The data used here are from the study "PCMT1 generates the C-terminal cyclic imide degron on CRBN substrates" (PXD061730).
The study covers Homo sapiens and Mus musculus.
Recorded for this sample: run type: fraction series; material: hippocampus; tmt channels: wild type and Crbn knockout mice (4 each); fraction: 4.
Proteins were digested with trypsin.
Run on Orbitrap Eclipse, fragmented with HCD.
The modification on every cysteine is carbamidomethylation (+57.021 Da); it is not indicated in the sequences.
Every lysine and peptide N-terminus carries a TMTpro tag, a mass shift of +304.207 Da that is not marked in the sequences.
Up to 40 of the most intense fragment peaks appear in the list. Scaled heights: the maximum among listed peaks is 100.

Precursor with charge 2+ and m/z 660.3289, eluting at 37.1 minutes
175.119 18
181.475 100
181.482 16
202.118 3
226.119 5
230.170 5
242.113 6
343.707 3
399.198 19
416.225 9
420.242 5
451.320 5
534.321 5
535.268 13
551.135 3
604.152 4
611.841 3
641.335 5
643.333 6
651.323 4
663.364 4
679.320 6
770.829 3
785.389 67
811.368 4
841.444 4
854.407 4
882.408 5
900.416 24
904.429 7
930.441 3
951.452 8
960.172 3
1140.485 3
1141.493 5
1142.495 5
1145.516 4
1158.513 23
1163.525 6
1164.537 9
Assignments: 175.119 -> y1 +R, 416.225 -> y4 +PGS, 641.335 -> y6 +PQ, 785.389 -> y8 +GS, 900.416 -> y9 +N[Deamidated], 420.242 -> b1 +D, 535.268 -> b2 +N[Deamidated], 679.320 -> b4 +GS, 904.429 -> b6 +PQ, 399.198 -> y4-NH3, 882.408 -> y9-H2O, 651.323 -> prec-H2O 2+, 226.119 -> int(PQ), 242.113 -> int(GSP)
Matches: {"DN[Deamidated]GSPQPGSR": 0.99}
Molecular formula: C47[13C]7H87N15[15N]2O21 | Monoisotopic mass: 1318.6438 Da | Precursor error: -0.4 ppm | Matched intensity: 44% | Measured neutral mass: 1318.643 Da